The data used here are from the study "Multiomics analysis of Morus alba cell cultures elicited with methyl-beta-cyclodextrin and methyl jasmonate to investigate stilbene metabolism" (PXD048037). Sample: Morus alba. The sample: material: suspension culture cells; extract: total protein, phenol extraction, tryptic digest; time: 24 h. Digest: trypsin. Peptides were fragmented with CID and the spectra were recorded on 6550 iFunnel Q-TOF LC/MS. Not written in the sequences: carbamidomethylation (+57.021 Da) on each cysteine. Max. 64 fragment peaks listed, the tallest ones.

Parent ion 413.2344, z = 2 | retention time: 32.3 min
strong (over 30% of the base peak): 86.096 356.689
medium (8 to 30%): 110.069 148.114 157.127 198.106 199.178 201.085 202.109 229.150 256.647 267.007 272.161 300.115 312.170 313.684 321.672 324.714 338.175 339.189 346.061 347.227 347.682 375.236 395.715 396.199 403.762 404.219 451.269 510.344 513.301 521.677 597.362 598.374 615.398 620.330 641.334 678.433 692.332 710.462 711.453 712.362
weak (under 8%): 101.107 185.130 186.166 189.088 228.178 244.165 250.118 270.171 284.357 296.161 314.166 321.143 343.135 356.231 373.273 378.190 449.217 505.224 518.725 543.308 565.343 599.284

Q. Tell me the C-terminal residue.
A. R (arginine).

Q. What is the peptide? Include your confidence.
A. IAEHTVR
How sure: high

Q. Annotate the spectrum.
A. 375.236 (y3), 256.647 (y4^2), 641.334 (y5), 712.362 (y6), 356.689 (y6^2), 185.130 (b2), 314.166 (b3), 312.170 (y5-H2O^2), 347.682 (y6-H2O^2), 296.161 (b3-H2O), 404.219 (prec-H2O^2), 86.096 (Imm-L/I), 110.069 (Imm-H)

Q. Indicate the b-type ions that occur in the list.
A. b2 and b3.

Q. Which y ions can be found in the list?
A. y3, y4, y5 and y6.

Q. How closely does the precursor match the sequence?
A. The error is +4.6 ppm relative to the theoretical m/z of 413.2325.

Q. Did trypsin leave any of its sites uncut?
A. No, none.